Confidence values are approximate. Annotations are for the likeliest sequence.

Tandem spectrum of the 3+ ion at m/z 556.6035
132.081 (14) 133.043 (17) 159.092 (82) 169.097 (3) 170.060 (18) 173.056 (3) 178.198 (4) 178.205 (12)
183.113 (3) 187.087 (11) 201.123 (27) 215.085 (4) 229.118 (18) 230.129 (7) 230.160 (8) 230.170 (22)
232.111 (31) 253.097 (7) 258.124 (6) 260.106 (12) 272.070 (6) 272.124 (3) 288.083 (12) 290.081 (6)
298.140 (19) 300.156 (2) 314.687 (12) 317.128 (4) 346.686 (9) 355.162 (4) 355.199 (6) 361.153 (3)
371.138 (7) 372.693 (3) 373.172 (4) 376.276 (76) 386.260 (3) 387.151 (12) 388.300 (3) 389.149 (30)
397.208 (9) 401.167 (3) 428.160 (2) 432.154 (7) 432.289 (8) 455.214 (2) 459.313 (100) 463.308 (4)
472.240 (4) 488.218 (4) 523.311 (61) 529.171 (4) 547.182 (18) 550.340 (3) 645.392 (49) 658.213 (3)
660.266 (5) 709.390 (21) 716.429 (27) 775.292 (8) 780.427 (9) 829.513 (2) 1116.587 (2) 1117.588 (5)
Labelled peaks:
| m/z | ion |
|---|---|
| 376.28 | y1 |
| 523.31 | y2 |
| 709.39 | y3 |
| 355.20 | y3++ |
| 780.43 | y4 |
| 229.12 | b2 |
| 389.15 | b3 |
| 488.22 | b4 |
| 660.27 | b6 |
| 775.29 | b7 |
| 459.31 | y2-CH4SO |
| 645.39 | y3-CH4SO |
| 346.69 | y3-NH3++ |
| 716.43 | y4-CH4SO |
| 829.51 | y5-CH4SO |
| 1116.59 | y8-CH4SO |
| 371.14 | b3-H2O |
| 201.12 | a2 |
| 361.15 | a3 |
| 173.06 | int GD |
| 230.13 | int AW-CO |
| 232.11 | int C[+57.0215]V-CO |
| 258.12 | int AW |
| 260.11 | int C[+57.0215]V |
| 272.07 | int EC[+57.0215]-H2O |
| 272.12 | int VGD |
| 288.08 | int GDD |
| 290.08 | int EC[+57.0215] |
| 300.16 | int DIA |
| 317.13 | int C[+57.0215]VG |
| 387.15 | int VGDD |
| 401.17 | int GDDI |
| 432.15 | int C[+57.0215]VGD |
| 133.04 | Imm-C(cam) |
| 159.09 | Imm-W |
| 230.17 | cleaved tag |
Candidate: VEC[+57.0215]VGDDIAWM[+15.9949]K[+229.1629] (confident, 99%)
PTMs: carbamidomethylation on C3, oxidation on M11 and a TMT 6/10/11-plex tag on K12
Theoretical neutral mass: 1666.7898 Da
Mass error: -0.7 ppm
Share of listed intensity explained: 78%
Cleavages seen: 9 of 11
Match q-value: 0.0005
Source protein: Phosphoenolpyruvate carboxykinase, cytosolic [GTP] (Pck1, Q9Z2V4)
Organism: Mus musculus
Residues whose order the peaks leave open: V1-E2, G5-D6

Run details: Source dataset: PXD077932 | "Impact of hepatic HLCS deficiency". Sampled organism(s): Mus musculus. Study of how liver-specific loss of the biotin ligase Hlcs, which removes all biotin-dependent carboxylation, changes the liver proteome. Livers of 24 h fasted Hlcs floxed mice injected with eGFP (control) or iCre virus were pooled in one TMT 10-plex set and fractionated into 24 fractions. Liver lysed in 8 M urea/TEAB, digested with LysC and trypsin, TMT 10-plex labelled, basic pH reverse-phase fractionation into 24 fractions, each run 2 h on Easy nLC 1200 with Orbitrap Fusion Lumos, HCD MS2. Protein digestion was performed with trypsin. Recorded with HCD fragmentation (instrument: Orbitrap Fusion Lumos).